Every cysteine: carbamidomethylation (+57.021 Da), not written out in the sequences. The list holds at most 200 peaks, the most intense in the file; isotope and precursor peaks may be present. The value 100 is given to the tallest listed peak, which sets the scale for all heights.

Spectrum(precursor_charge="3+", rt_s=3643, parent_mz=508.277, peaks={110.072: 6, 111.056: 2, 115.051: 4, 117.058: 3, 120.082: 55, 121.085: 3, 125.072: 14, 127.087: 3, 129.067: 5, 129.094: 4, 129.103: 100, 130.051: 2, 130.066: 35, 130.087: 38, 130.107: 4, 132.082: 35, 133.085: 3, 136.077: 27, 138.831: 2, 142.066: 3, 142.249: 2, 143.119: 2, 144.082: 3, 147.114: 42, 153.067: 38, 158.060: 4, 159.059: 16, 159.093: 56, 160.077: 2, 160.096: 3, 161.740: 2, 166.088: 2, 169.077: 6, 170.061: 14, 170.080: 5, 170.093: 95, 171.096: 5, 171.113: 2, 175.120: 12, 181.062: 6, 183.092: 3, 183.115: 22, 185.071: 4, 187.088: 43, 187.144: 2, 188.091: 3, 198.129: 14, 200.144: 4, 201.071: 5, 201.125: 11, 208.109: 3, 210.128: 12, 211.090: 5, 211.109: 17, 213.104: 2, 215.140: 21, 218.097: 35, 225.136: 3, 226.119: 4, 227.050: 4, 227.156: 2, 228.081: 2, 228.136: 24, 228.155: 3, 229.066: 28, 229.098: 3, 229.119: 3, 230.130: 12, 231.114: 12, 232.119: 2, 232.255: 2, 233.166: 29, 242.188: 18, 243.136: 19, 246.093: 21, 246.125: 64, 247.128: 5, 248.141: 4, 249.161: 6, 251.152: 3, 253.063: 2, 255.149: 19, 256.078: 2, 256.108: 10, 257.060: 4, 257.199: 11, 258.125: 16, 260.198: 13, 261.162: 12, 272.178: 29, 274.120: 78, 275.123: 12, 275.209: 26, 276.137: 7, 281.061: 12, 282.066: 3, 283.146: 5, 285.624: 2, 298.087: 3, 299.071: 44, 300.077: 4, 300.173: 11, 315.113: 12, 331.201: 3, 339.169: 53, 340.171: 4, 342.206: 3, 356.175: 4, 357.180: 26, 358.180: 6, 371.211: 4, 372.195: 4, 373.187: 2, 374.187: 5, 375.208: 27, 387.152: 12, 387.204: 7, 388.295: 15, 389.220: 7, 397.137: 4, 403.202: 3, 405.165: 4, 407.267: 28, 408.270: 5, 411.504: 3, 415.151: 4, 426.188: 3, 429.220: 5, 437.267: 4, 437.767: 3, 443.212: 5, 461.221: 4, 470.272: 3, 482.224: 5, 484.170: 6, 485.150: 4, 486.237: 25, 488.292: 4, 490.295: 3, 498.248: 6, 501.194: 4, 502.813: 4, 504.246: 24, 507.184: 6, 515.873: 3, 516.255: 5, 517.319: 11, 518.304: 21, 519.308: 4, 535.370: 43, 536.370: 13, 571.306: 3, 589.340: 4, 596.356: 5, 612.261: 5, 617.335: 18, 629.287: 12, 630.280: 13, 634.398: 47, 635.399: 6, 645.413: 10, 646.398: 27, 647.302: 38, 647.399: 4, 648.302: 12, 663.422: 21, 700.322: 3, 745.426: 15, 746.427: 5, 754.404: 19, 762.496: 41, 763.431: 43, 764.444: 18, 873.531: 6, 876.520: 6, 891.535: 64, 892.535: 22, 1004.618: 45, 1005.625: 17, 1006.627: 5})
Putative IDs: {"NMSWIEVQFLKK": "firm, 99%"}
Formula: C71H111N17O18S
Monoisotopic mass: 1521.8014 Da
Explained intensity: 39%
Source protein: E3 ubiquitin-protein ligase ARIH1 (ARIH1, Q9Y4X5)
Residues: 449-460
Species: Homo sapiens
Observed mass: 1521.809 Da
Peak annotations: 147.11 = y1 | 275.21 = y2 | 388.30 = y3 | 535.37 = y4 | 663.42 = y5 | 762.50 = y6 | 891.54 = y7 | 1004.62 = y8 | 502.81 = y8++ | 246.09 = b2 | 129.10 = y1-H2O | 130.09 = y1-NH3 | 257.20 = y2-H2O | 646.40 = y5-NH3 | 873.53 = y7-H2O | 437.27 = y7-H2O++ | 228.08 = b2-H2O | 229.07 = b2-NH3 | 315.11 = b3-H2O | 501.19 = b4-H2O | 218.10 = a2 | 339.17 = int. EVQ-H2O | 342.21 = int. IEV | 357.18 = int. EVQ | 375.21 = int. VQF | 387.15 = int. MSW-H2O | 387.20 = int. SWI | 389.22 = int. QFL | 405.17 = int. MSW | 488.29 = int. VQFL | 504.25 = int. EVQF | 517.32 = int. QFLK | 120.08 = imm F | 159.09 = imm W | 121.09 = imm F 13C | 160.10 = imm W 13C | 340.17 = int. EVQ-H2O 13C | 358.18 = int. EVQ 13C | 437.77 = y7-H2O++ 13C | 536.37 = y4 13C | 647.40 = y5-NH3 13C | 892.54 = y7 13C | 1005.63 = y8 13C | 1006.63 = y8 13C2

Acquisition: The sample was taken from Homo sapiens. These are HCD spectra.